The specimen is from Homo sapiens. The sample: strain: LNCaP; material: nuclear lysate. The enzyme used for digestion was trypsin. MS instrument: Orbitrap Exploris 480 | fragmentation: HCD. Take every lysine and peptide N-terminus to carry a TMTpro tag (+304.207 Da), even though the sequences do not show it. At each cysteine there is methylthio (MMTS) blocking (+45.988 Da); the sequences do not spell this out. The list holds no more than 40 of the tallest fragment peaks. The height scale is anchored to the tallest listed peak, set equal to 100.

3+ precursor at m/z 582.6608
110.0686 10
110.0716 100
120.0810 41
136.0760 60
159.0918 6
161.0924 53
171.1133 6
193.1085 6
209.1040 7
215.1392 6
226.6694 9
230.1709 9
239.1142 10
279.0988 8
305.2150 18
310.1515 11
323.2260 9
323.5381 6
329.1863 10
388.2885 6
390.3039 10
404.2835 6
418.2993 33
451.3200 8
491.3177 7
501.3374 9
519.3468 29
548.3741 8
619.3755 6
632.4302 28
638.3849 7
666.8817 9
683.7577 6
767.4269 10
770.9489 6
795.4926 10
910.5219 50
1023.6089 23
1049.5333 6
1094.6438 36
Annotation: y2 +AA = 161.0924 | b1 +L = 418.2993 | b2 +T = 519.3468 | b3 +L = 632.4302 | b4 +Y = 795.4926 | b5 +D = 910.5219 | b6 +I = 1023.6089 | b7 +A = 1094.6438 | b9++ +HT = 666.8817 | b2-H2O = 501.3374 | a1 = 390.3039 | internal VA = 171.1133 | internal AH = 209.1040 | internal TL = 215.1392 | internal HT = 239.1142 | internal YD = 279.0988 | internal AHT = 310.1515 | imm. H = 110.0716 | imm. Y = 136.0760 | whole tag = 305.2150
Peptide matches:
1) LTLYDIAHTPGVAA	0.99
Theoretical neutral mass: 1744.9684 Da; Mass error: -4.5 ppm; Matched intensity: 74%; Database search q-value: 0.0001; From protein: Malate dehydrogenase, mitochondrial (MDH2, P40926); Observed mass: 1744.961 Da; Specificity: one end was not made by the enzyme; Order taken from the database: H8-T9, P10-V12